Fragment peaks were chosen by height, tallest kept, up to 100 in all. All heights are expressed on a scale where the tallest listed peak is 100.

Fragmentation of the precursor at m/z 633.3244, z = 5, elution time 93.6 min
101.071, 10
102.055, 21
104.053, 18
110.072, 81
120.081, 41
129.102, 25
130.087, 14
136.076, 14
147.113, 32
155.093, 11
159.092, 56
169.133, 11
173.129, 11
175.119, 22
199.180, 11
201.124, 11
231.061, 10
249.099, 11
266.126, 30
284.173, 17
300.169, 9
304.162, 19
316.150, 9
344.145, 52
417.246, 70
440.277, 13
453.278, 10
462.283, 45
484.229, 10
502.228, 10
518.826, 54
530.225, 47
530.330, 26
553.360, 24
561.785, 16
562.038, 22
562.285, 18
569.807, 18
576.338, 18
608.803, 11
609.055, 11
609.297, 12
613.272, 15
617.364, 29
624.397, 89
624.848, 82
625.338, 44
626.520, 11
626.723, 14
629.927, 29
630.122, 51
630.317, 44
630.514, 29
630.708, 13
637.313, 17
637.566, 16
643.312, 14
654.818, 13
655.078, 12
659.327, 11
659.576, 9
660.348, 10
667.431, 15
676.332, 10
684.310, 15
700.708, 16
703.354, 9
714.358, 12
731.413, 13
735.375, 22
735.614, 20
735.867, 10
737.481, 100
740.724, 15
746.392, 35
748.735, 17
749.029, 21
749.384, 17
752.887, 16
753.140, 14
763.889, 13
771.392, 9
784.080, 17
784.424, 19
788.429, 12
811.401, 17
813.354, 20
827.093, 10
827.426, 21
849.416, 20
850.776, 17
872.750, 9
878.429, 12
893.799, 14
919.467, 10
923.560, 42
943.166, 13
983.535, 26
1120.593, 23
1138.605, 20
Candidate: HQAFEAELHANADRIRGVIDMGNSLIER
Assignment confidence: 0.99
PTMs: none; Chemical formula: C134H216N44O43S; Mass error: +2.1 ppm; Intensity explained: 36%; Bond coverage: 15 of 27; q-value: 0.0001
Identified fragments: y(1) +R (175.119) | y(2) +E (304.162) | y(3) +I (417.246) | y(4) +L (530.330) | y(5) +S (617.364) | y(6) +N (731.413) | y(7) +G (788.429) | y(8) +M (919.467) | y(19) 3+ (700.708) | y(20) 3+ +H (746.392) | y(21) 3+ +L (784.080) | y(22) 3+ +E (827.093) | y(23) 3+ +A (850.776) | y(24) 3+ +E (893.799) | b(2) +HQ (266.126) | b(4) +AF (484.229) | b(5) +E (613.272) | b(6) +A (684.310) | b(7) +E (813.354) | b(22) 3+ (811.401) | b(23) 3+ +N (849.416) | b(24) 3+ +S (878.429) | y(7)-NH3 (771.392) | b(2)-NH3 (249.099) | parent-NH3 5+ (629.927) | imm Q (101.071) | imm E (102.055) | imm M (104.053) | imm H (110.072) | imm F (120.081) | parent-NH3 5+ isotope (630.122) | parent-NH3 5+ 2nd isotope (630.317) | parent-NH3 5+ 3rd isotope (630.514) | y(22) 3+ isotope (827.426)

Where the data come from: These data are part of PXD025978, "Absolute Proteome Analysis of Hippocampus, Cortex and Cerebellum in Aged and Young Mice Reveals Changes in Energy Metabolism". Species: Mus musculus. The peptides result from digestion with trypsin. Data were collected with HCD fragmentation on Q Exactive HF.